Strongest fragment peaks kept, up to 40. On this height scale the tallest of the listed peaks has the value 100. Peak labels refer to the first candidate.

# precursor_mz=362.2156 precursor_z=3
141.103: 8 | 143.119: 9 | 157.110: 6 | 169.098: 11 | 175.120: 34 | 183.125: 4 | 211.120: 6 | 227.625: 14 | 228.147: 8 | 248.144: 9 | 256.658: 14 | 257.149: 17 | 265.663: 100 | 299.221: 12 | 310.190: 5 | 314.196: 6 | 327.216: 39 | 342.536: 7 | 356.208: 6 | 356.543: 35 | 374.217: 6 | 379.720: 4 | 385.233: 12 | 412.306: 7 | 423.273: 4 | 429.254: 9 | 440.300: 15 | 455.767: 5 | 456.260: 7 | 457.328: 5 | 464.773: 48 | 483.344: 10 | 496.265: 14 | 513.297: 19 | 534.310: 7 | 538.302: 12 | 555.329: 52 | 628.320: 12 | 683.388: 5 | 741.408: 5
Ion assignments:
175.120 → y1 +R
265.663 → y4²⁺ +QAR
379.720 → y6²⁺ +LD
429.254 → y7²⁺ +V
464.773 → y8²⁺ +A
228.147 → b2 +RA
327.216 → b3 +V
440.300 → b4 +L
555.329 → b5 +D
683.388 → b6 +Q
455.767 → b8²⁺ +AR
157.110 → y1-H2O
314.196 → y2-NH3
385.233 → y3-NH3
513.297 → y4-NH3
257.149 → y4-NH3²⁺
628.320 → y5-NH3
741.408 → y6-NH3
456.260 → y8-NH3²⁺
211.120 → b2-NH3
310.190 → b3-NH3
423.273 → b4-NH3
538.302 → b5-NH3
299.221 → a3
412.306 → a4
356.543 → parent-NH3³⁺
356.208 → int. QAR
Possible sequences:
* RAVLDQARR	0.99
Formula: C44H81N19O13
Precursor error: -1.1 ppm
Explained intensity: 81%
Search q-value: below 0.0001
From protein: 60S ribosomal protein L4 (LOC113508986, A0A7E5X5U8)
Residues: 341-349
Organism: Trichoplusia ni
Measured neutral mass: 1083.625 Da

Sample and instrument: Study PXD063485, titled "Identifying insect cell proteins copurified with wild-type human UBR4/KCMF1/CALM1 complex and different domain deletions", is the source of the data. Organism(s): Trichoplusia ni. Peptides were produced with trypsin as the protease. Instrument: Orbitrap Exploris 480; fragmentation: HCD.